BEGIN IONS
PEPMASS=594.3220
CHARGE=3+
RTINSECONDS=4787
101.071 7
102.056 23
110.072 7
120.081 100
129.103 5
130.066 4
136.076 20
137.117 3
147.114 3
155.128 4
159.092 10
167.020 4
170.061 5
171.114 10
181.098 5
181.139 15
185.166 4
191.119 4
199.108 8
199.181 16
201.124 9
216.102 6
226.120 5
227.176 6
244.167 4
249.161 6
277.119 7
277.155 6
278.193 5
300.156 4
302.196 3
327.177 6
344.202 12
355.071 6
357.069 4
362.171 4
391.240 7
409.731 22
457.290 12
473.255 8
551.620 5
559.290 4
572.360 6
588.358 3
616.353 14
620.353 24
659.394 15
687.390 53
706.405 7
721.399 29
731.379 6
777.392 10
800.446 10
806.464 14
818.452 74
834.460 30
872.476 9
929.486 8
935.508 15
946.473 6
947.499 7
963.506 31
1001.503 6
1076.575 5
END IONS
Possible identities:
* DIR(+6.02)PGAAFEPTYIYR(+6.02) (confident)
Mods: a heavy SILAC label on R3 and a heavy SILAC label on R15
Precursor mass error: +5.3 ppm
Intensity explained: 78%
Bond coverage: 10 of 14
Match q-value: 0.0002
Protein: Ubiquitin carboxyl-terminal hydrolase 10 (USP10, Q14694)
Organism: Homo sapiens
Observed mass: 1779.944 Da
Order not fixed by the main ion series: D1-R3, P4-A6
What each peak is: 102.056 (immonium E), 120.081 (immonium F), 136.076 (immonium Y), 171.114 (internal PT-CO), 181.098 (internal PT-H2O), 181.139 (y1), 199.108 (internal PT), 201.124 (a2), 226.120 (internal PGA), 249.161 (internal YI-CO), 277.119 (internal FE), 277.155 (internal YI), 327.177 (y2-NH3), 344.202 (y2), 362.171 (internal PTY), 391.240 (b3), 409.731 (y6++), 457.290 (y3), 473.255 (b9-H2O++), 588.358 (a6), 616.353 (b6), 620.353 (y4), 659.394 (a7), 687.390 (b7), 721.399 (y5), 800.446 (y6-H2O), 806.464 (a8), 818.452 (y6), 834.460 (b8), 929.486 (y7-H2O), 935.508 (a9), 946.473 (b9-NH3), 947.499 (y7), 963.506 (b9)

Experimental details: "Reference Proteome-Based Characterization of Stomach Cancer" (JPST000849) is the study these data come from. The sample was taken from Homo sapiens. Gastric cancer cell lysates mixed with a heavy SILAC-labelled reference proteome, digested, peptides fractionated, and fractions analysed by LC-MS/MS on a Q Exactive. Sample conditions: strain: SNU-16; material: cells; health: stomach cancer; fraction: fraction 6. Protease used: trypsin. Data were collected with HCD fragmentation on Q Exactive.